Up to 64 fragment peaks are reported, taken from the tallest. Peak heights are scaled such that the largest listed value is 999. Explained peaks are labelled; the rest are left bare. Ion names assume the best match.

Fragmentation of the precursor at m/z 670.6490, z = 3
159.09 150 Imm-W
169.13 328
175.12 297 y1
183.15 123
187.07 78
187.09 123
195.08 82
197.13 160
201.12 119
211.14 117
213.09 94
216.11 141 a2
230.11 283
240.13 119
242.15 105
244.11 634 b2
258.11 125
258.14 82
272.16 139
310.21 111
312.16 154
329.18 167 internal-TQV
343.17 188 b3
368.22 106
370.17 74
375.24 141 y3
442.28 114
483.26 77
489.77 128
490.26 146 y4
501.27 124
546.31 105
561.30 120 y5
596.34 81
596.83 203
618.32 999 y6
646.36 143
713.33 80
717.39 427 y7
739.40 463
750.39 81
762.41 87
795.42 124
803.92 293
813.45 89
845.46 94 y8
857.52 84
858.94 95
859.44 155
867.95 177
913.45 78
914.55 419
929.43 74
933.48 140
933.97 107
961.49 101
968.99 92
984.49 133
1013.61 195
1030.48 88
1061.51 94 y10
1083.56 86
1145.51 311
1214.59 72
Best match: GWVWEQYDTQVGADTVR, probability 99%
Mods: none
Share of listed intensity explained: 34%
Species: Paracoccus denitrificans
Order taken from the database: G1-W2, W4-Y7, D8-T9, T15-V16

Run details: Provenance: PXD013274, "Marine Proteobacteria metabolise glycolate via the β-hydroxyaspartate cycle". Sample from Paracoccus denitrificans PD1222. Sample details: strain: PD1222; material: cells; time: mid-exponential phase; extract: SDS lysate, tryptic peptides (SP3). Cleaved with trypsin. Data were collected on Q Exactive.